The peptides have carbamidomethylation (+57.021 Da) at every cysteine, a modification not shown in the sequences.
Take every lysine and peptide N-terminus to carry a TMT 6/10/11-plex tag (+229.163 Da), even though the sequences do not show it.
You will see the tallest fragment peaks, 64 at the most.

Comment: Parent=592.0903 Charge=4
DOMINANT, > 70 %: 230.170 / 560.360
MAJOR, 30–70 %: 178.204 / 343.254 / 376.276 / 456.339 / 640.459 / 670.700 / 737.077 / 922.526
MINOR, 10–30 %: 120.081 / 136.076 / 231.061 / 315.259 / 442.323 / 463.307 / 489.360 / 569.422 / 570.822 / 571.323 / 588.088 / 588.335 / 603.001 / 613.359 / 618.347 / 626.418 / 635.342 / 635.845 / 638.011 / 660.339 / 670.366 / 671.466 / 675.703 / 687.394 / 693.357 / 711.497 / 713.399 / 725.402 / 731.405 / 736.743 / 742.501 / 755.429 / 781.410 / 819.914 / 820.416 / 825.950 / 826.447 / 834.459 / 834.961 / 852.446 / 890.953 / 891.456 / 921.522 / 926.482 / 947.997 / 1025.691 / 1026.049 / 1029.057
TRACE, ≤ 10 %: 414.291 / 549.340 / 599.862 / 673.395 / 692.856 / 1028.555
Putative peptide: LILAANRDEFYNRPSK [confident, 99%]
Mods: only the fixed ones | Error: +0.1 ppm | Explained intensity: 39% | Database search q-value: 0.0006 | Source protein: Transport and Golgi organization 2 homolog (Tango2, P54797) | Location: 20-35 | Measured neutral mass: 2364.332 Da | Order not shown by the fragments: N6-R7, F10-R13
Ions assigned: y1 +K 376.276, y2 +S 463.307, y3 +P 560.360, y7++ 570.822, y8++ +E 635.342, y9++ +D 692.856, b1 +L 343.254, b2 +I 456.339, b3 +L 569.422, b4 +A 640.459, b5 +A 711.497, b9++ 613.359, a1 315.259, Imm-F 120.081, Imm-Y 136.076, cleaved tag 230.170, y7++ 13C 571.323
Likely co-fragmented peptide: MGVTYAAQVHLK (3+), giving y2 489.360, b4 618.347, y3 626.418, b5 781.410, b6 852.446

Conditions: Taxon: Mus musculus. Conditions of this sample: run type: fraction series; material: liver; genotype: Hlcs floxed; time: 24 h fasted; tmt mix: eGFP-injected control and iCre-injected Hlcs liver knockout; fraction: 12. Digestion: trypsin. Precursors were fragmented using HCD; instrument: Orbitrap Fusion Lumos.